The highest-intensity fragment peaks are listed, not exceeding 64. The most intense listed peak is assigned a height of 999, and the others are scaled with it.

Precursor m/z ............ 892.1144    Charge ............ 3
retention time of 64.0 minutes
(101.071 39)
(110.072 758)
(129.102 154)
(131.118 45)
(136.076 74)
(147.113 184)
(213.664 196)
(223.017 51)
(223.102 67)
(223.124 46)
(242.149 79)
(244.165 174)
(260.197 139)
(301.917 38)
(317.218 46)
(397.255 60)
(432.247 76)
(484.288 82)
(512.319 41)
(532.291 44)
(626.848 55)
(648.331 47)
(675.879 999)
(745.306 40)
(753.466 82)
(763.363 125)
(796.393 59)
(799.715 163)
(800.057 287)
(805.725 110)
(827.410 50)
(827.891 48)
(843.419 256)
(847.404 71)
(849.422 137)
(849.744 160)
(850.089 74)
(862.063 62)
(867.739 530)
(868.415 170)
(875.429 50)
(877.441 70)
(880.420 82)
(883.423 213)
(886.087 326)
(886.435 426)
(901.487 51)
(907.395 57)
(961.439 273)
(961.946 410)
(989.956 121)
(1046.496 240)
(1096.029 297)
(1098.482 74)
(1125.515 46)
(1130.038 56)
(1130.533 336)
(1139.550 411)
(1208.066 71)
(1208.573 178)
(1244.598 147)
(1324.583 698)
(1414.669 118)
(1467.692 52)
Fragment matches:
y1+ +K	147.113
y2+ +L	260.197
y3+ +H	397.255
y4+ +S	484.288
y7+ +GIV	753.466
y13++	675.879
b4+	532.291
b7+ +GEE	847.404
b10+ +AGA	1046.496
b12+ +YD	1324.583
b16++	868.415
b18++ +AD	961.439
b19++ +G	989.956
b21++ +IV	1096.029
b22++ +S	1139.550
b23++ +H	1208.066
y1-H2O+	129.102
b22-H2O++	1130.533
p-NH3+++	886.435
immonium H	110.072
immonium Y	136.076
b18++ M+1	961.946
b23++ M+1	1208.573
Ranked matches:
  IFRDGEEAGAYDGPRTADGIVSHLK	90%
Modified residues: none
Formula: C116H180N34O39
Theoretical neutral mass: 2673.3147 Da
Error: +2.5 ppm
Share of listed intensity explained: 59%
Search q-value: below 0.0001
Precursor neutral mass: 2673.321 Da

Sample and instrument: Origin (species): Mus musculus. The digest was prepared with trypsin. The spectra come from Q Exactive HF, and fragmentation was by HCD.